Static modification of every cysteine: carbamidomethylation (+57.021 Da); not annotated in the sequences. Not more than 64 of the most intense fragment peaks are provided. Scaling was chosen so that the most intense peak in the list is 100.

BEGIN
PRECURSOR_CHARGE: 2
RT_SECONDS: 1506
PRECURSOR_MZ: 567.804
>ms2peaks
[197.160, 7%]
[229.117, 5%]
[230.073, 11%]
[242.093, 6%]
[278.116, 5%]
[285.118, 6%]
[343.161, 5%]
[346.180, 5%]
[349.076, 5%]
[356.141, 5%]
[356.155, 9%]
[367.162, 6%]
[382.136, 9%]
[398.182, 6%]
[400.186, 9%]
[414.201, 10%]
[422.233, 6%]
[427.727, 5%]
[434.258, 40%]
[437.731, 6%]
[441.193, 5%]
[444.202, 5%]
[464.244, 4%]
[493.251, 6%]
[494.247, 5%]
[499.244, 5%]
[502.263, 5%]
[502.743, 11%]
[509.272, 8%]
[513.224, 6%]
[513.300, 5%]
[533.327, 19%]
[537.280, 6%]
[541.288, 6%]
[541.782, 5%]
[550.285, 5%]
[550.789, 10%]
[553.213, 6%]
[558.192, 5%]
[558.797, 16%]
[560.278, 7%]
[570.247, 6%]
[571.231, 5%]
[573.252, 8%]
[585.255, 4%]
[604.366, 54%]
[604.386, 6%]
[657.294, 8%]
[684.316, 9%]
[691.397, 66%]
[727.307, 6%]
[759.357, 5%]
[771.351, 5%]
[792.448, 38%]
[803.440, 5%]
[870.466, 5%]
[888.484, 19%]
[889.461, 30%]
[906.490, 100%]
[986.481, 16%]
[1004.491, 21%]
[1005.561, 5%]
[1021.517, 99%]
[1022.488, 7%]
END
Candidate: IDNTSAVSSIK (0.50) / IDNTSAVSSLK (0.50)
I/L variants: identical fragment masses.
Precursor neutral mass: 1133.593 Da
Peak assignments for the leading candidate: b(2) (229.117), b(3) (343.161), y(4) (434.258), b(4) (444.202), y(10)-18^2 (502.263), y(10)-17^2 (502.743), b(5)-18 (513.224), y(5) (533.327), precursor-18^2 (558.797), b(6)-17 (585.255), y(6) (604.366), b(7)-17 (684.316), y(7) (691.397), b(8)-17 (771.351), y(8) (792.448), y(9)-18 (888.484), y(9)-17 (889.461), y(9) (906.490), y(10)-17 (1004.491), y(10) (1021.517)

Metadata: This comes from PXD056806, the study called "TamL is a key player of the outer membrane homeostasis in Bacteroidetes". Sample origin: Flavobacterium johnsoniae. Conditions of this sample: medium: CYE medium. The proteins underwent trypsin digestion. The data come from timsTOF Pro.